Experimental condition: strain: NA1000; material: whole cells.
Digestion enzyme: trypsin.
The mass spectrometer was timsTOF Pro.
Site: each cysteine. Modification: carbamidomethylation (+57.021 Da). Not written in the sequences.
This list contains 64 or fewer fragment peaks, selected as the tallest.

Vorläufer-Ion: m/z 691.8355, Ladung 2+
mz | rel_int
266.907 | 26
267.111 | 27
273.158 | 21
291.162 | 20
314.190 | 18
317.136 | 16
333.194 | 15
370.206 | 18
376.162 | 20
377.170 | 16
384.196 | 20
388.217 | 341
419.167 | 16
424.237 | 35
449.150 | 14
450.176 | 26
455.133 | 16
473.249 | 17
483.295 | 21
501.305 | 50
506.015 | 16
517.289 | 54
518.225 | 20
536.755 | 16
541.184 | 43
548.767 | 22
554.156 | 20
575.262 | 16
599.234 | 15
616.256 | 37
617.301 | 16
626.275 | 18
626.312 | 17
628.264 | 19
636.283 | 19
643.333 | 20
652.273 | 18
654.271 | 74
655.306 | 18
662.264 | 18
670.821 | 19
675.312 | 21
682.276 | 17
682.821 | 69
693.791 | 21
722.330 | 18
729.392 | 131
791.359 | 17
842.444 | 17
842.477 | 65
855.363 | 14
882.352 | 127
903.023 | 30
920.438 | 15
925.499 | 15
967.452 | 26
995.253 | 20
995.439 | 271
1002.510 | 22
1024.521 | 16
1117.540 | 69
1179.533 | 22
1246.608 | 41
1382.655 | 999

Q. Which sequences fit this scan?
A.
1) HENCLPMIPSGK: very likely, 90%

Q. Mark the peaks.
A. 267.111 = b2 | 273.158 = y3-H2O | 291.162 = y3 | 370.206 = y4-H2O | 376.162 = b6^2 | 388.217 = y4 | 483.295 = y5-H2O | 501.305 = y5 | 541.184 = b4 | 626.275 = a5 | 654.271 = b5 | 682.821 = prec-H2O^2 | 729.392 = y7 | 842.477 = y8 | 882.352 = b7 | 967.452 = a8 | 995.439 = b8 | 1002.510 = y9 | 1179.533 = b10 | 1382.655 = prec

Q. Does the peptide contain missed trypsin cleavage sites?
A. There are none.

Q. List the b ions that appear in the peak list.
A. b2, b4, b5, b6, b7, b8 and b10.